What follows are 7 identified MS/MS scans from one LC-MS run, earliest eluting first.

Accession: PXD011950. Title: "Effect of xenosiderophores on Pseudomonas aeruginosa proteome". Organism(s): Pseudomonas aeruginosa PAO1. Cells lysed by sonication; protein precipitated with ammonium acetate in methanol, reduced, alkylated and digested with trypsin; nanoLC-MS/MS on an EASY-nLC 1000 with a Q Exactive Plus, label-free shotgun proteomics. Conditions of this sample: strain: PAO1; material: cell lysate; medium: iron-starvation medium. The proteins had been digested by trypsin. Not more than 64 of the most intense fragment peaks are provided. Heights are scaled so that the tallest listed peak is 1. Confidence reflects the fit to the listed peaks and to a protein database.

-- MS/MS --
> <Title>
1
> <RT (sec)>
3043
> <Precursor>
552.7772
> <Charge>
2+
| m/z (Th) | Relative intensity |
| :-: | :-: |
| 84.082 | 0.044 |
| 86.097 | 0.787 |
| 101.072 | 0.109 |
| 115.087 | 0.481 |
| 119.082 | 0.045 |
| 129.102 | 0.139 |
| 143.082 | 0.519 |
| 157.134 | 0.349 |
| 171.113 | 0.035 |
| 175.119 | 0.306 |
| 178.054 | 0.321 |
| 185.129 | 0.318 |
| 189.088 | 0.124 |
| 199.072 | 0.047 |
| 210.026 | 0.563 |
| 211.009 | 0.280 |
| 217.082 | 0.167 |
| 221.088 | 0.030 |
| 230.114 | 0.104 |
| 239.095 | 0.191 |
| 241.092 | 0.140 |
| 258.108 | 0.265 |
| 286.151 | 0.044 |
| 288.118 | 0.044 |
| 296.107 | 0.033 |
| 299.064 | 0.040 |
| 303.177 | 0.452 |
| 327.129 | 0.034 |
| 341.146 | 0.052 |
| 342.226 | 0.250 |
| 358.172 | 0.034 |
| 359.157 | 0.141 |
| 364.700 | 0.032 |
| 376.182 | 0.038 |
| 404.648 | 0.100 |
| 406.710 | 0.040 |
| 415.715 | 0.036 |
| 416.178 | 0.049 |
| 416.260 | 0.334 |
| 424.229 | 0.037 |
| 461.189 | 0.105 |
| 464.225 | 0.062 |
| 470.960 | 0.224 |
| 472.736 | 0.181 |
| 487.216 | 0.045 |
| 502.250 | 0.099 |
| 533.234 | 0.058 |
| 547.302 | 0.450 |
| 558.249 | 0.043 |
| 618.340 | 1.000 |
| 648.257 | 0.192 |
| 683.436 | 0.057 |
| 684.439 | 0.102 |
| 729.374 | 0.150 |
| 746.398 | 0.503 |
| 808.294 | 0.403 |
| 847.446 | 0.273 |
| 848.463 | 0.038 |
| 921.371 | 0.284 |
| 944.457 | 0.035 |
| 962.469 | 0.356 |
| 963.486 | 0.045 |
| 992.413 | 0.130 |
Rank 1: AADTQAMLQR 0.99
Precursor error: +0.5 ppm | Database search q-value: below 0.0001
Marked peaks:
  618.340 y5
  86.097 immonium L/I
  143.082 b2
  746.398 y6
  115.087 a2
  303.177 y2
  547.302 y4
  962.469 y8
  416.260 y3
  175.119 y1
  847.446 y7
  258.108 b3
  472.736 y8-H2O++
  217.082 DT internal
  729.374 y6-NH3
  359.157 b4
  189.088 DT-CO internal
  101.072 immonium Q
  230.114 a3
  341.146 b4-H2O
  416.178 ADTQ internal
  199.072 DT-H2O internal
  487.216 b5
  286.151 y2-NH3
  288.118 ADT internal
  558.249 b6
  424.229 y7++
  415.715 y7-NH3++
  944.457 y8-H2O
Further peaks fit a co-eluting peptide: IALC[Carbamidomethyl]DDDQR/2 at m/z 553.25, with b2 185.129, y4 533.234, y5 648.257, y6 808.294, y7 921.371, y8 992.413

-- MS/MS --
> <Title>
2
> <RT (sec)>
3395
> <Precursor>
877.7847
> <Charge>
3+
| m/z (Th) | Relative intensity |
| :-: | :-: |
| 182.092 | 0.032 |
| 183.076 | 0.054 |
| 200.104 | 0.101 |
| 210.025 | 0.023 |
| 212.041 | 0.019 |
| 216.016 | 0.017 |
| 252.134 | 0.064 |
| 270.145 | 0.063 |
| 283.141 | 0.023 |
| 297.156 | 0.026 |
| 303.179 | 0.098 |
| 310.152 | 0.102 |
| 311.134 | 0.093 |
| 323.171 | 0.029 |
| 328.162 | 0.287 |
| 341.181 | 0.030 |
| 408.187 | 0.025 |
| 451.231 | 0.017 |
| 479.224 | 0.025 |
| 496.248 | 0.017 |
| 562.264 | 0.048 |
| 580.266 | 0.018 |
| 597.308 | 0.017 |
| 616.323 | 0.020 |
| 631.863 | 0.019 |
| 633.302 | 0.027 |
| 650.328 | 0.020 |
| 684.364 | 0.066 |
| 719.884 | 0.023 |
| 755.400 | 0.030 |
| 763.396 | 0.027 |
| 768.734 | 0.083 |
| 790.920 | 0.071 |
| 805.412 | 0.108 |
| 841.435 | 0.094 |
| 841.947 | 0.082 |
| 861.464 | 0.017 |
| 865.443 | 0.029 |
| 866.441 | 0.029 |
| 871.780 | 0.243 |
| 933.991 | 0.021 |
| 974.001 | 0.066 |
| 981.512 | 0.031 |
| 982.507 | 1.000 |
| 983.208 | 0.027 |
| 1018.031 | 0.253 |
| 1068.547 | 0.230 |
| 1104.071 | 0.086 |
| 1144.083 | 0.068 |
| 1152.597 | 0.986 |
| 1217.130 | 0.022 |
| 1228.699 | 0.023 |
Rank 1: QAQPATAPNATAAAPNAARPAAAASGASR 0.90
Precursor error: +1.9 ppm | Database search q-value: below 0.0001
Marked peaks:
  982.507 y22++
  1152.597 y26++
  328.162 b3
  1018.031 y23++
  871.780 p-H2O+++
  1068.547 y24++
  310.152 b3-H2O
  200.104 b2
  841.435 y19++
  311.134 b3-NH3
  1104.071 y25++
  768.734 y26+++
  790.920 y18++
  1144.083 y26-NH3++
  684.364 y15++
  974.001 y22-NH3++
  252.134 PAT-H2O internal
  270.145 PAT internal
  183.076 b2-NH3
  182.092 b2-H2O
  341.181 PATA internal
  755.400 y17++
  297.156 AQP internal
  408.187 b4-NH3
  479.224 b5-NH3
  719.884 y16++
  283.141 APN internal
  933.991 y21++
  650.328 b7-H2O
  580.266 b6-NH3
  496.248 b5
  597.308 b6

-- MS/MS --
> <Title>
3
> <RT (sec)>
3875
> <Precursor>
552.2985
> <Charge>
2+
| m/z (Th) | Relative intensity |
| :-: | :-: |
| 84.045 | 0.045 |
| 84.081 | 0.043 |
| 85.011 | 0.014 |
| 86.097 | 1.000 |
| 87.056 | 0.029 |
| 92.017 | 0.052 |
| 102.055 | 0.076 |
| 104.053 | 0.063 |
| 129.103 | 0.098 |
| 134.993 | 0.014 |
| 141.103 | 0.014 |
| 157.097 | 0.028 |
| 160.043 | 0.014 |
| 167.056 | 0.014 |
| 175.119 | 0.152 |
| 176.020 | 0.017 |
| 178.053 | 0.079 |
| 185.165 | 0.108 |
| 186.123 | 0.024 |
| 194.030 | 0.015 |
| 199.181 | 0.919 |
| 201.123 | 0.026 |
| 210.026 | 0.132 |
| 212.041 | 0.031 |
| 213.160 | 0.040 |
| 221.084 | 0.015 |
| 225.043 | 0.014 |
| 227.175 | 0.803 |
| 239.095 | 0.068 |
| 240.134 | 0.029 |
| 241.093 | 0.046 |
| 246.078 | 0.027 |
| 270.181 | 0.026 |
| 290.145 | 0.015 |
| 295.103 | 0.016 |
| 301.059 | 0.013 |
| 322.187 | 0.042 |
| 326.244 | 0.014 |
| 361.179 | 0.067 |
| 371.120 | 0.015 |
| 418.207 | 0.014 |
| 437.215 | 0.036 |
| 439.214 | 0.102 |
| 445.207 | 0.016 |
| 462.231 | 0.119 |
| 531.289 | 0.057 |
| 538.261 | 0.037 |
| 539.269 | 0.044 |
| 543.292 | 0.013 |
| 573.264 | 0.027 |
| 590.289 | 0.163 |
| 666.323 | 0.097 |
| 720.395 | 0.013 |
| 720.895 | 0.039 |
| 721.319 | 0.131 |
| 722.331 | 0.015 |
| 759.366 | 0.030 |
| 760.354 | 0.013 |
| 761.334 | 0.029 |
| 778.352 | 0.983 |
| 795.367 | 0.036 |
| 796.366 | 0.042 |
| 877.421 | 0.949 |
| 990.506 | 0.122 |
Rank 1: ILVGMQTGER 0.99
Precursor error: +1.8 ppm | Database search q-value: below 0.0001
Marked peaks:
  86.097 immonium L/I
  778.352 y7
  877.421 y8
  199.181 a2
  227.175 b2
  590.289 y5
  175.119 y1
  990.506 y9
  462.231 y4
  185.165 LV-CO internal
  439.214 y8++
  129.103 VG-CO internal
  102.055 immonium E
  361.179 y3
  104.053 immonium M
  84.045 immonium E-H2O
  213.160 LV internal
  157.097 VG internal
  573.264 y5-NH3
  270.181 LVG internal
  445.207 y4-NH3
  326.244 b3
  543.292 p-H2O++
Further peaks fit a co-eluting peptide: EKVEASNVEGATFDR/3 at m/z 551.27, with y2 290.145, y3 437.215, y4 538.261, y6 666.323, y7 795.367

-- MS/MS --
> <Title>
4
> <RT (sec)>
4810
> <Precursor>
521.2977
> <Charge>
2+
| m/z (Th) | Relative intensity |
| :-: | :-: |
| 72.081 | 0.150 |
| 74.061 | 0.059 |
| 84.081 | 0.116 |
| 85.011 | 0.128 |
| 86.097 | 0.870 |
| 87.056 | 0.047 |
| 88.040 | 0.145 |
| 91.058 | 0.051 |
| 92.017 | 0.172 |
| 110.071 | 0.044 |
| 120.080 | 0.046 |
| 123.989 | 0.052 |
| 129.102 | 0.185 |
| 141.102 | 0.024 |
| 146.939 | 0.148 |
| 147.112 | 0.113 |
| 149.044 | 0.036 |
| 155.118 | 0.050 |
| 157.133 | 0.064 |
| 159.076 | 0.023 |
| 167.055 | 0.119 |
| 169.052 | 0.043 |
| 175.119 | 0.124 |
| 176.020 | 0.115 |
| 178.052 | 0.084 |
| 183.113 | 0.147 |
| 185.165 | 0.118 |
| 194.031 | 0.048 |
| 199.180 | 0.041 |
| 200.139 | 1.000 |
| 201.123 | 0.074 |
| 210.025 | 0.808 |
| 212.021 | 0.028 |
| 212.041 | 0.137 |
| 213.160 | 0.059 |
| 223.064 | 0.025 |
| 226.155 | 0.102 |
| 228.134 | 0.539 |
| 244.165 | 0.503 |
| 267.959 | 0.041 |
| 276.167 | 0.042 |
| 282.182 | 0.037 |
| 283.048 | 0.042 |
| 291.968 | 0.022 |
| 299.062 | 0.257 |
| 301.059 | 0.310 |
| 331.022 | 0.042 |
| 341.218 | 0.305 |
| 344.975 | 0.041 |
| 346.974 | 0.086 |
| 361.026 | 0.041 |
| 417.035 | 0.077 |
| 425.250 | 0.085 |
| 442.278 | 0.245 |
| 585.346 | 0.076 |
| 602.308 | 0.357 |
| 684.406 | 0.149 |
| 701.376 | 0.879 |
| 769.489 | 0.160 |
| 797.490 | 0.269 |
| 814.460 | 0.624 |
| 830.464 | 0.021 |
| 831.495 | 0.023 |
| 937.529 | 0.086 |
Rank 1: NLIVC[Carbamidomethyl]PGLR 0.99
Precursor error: +0.7 ppm | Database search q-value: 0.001
Marked peaks:
  200.139 a2
  701.376 y6
  86.097 immonium L/I
  814.460 y7
  228.134 b2
  602.308 y5
  341.218 b3
  442.278 y4
  72.081 immonium V
  175.119 y1
  185.165 IV-CO internal
  425.250 y4-NH3
  213.160 IV internal
  87.056 a1

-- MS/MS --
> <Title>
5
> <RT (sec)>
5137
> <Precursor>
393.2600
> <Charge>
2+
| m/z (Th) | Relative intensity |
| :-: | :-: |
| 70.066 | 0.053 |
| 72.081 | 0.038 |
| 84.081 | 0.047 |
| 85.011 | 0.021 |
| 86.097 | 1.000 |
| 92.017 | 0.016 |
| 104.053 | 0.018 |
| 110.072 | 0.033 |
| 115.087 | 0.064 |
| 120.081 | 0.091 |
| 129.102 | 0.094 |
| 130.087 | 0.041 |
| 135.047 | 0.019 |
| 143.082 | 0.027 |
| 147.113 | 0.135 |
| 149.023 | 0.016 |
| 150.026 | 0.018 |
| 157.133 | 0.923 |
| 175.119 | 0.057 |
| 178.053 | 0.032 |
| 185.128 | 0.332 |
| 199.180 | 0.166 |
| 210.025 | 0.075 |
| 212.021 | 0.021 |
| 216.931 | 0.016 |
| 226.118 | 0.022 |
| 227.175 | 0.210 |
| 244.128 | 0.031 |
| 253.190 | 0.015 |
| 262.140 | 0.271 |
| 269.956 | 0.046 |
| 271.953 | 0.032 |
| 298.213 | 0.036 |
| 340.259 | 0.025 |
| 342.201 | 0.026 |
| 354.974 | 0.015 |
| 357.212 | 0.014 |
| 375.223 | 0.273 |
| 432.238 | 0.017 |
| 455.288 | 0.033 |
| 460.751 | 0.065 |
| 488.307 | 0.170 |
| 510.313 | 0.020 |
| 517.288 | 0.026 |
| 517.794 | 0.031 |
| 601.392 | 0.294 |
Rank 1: ALLLLDK 0.99
Precursor error: -0.5 ppm | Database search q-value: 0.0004
Marked peaks:
  86.097 immonium L/I
  157.133 a2
  185.128 b2
  601.392 y5
  375.223 y3
  262.140 y2
  227.175 LL internal
  488.307 y4
  199.180 LL-CO internal
  147.113 y1
  129.102 y1-H2O
  84.081 immonium K-NH3
  130.087 y1-NH3
  298.213 b3
  455.288 LLLD internal
  244.128 y2-H2O
  342.201 LLD internal
  340.259 LLL internal
  357.212 y3-H2O

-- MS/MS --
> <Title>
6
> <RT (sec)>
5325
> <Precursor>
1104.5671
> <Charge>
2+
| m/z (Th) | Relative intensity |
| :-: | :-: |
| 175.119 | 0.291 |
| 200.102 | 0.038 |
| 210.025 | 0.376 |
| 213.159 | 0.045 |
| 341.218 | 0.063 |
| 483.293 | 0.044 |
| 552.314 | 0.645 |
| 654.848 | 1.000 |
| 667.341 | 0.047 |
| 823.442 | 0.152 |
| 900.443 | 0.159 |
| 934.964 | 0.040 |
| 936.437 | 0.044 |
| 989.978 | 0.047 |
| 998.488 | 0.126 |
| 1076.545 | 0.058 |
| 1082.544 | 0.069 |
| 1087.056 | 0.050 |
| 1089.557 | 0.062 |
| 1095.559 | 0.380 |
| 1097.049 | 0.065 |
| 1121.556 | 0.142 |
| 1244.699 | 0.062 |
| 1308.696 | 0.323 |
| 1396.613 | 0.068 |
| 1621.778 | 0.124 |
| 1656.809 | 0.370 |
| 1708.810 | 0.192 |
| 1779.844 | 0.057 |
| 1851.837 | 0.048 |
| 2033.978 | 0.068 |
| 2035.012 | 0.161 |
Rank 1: VLQAASGSADAVSVERDTLYR 0.90
Precursor error: +0.6 ppm | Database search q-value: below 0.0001
Marked peaks:
  654.848 y11++
  552.314 y4
  1095.559 p-H2O++
  1656.809 b17
  1308.696 y11
  175.119 y1
  1708.810 y16-NH3
  900.443 b10
  823.442 y6
  1121.556 y9-NH3
  998.488 y19++
  1621.778 y15-NH3
  341.218 b3
  1779.844 y17-NH3
  989.978 y19-NH3++
  667.341 y5
  213.159 b2
  483.293 b5
  200.102 QA internal

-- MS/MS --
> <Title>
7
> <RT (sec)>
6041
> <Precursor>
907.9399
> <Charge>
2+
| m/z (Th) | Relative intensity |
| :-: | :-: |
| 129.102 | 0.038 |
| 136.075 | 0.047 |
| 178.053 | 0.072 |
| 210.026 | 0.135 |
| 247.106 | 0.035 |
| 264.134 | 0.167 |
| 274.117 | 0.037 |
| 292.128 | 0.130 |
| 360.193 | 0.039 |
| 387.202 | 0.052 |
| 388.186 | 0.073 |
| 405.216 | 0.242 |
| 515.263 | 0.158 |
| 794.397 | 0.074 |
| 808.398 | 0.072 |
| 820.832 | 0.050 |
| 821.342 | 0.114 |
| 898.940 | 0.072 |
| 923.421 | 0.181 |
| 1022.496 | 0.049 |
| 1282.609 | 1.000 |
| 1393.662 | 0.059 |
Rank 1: QYLQPYVDTSASTWR 0.90
Precursor error: +1.0 ppm | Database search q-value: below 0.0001
Marked peaks:
  1282.609 y11
  405.216 b3
  923.421 y8
  264.134 a2
  515.263 b4-H2O
  292.128 b2
  388.186 b3-NH3
  808.398 y7
  898.940 p-H2O++
  1393.662 y12-NH3
  387.202 b3-H2O
  1022.496 y9
  136.075 immonium Y
  360.193 PYV internal
  274.117 b2-H2O